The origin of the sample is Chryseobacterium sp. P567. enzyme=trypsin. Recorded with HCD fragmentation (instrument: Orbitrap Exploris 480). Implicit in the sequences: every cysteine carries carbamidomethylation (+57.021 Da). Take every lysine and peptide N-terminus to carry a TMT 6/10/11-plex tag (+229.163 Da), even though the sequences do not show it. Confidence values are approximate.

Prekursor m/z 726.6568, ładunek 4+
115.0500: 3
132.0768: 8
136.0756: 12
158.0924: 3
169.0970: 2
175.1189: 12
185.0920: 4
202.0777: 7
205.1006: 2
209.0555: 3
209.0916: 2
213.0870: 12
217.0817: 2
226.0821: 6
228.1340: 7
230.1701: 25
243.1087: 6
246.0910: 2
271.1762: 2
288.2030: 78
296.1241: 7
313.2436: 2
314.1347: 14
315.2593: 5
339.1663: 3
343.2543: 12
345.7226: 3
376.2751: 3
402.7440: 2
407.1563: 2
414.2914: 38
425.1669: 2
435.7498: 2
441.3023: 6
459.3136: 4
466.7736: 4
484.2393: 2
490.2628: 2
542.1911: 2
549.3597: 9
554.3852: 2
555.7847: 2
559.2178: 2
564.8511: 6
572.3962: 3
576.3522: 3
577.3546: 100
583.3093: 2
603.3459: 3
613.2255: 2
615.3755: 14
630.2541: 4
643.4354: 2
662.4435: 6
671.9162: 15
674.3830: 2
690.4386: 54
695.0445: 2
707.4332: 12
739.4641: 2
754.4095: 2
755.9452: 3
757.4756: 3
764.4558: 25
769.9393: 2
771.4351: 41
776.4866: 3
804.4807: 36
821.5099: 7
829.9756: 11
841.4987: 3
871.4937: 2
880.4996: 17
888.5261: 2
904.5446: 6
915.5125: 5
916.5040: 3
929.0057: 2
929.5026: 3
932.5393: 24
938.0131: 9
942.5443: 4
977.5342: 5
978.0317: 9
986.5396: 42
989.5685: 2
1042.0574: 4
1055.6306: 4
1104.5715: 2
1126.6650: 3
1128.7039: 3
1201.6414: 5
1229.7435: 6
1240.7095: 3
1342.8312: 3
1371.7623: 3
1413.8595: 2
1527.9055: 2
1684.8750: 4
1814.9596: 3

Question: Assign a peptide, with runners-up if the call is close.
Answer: IAYLNQPDTMNALTKPALSDLR - very strong

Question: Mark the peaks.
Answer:
b3	577.3546
y2	288.2030
b4	690.4386
y16++	986.5396
y7	771.4351
b2	414.2914
b5	804.4807
cleaved tag	230.1701
y12++	764.4558
b6	932.5393
y14++	880.4996
y10++	671.9162
int PDT	314.1347
y9++	615.3755
int PD	213.0870
y1	175.1189
immonium Y	136.0756
b1	343.2543
y11++	707.4332
y13++	829.9756
y15++	938.0131
a3	549.3597
y16-NH3++	978.0317
int PDT-H2O	296.1241
int LN	228.1340
a4	662.4435
int NQ	243.1087
y8++	564.8511
int TK-H2O	441.3023
y9	1229.7435
a6	904.5446
a1	315.2593
y16-H2O++	977.5342
b6-NH3	915.5125
int PD-CO	185.0920
y17-NH3++	1042.0574
int PDTMNA	630.2541
int TK	459.3136
y10	1342.8312
a5	776.4866
y15-NH3++	929.5026
int LTK	572.3962
y12-NH3++	755.9452
y1-NH3	158.0924
y5	603.3459
y8	1128.7039
y4	490.2628
y2-NH3	271.1762
int PDTMN	559.2178
y6	674.3830
int PALSD	484.2393
y14-H2O++	871.4937
y7-NH3	754.4095
int PA	169.0970
int LTK-H2O	554.3852
y11	1413.8595
y15-H2O++	929.0057
int ALTK	643.4354
int MN	246.0910
int DT	217.0817
y12	1527.9055

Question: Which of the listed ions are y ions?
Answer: y1, y2, y4, y5, y6, y7, y8, y9, y10, y11, y12, y13, y14, y15 and y16.

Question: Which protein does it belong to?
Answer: Enoyl-CoA hydratase (EU348_20050, A0A411DSP0, Chryseobacterium indologenes), residues 17 to 38.

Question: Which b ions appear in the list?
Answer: b1, b2, b3, b4, b5 and b6.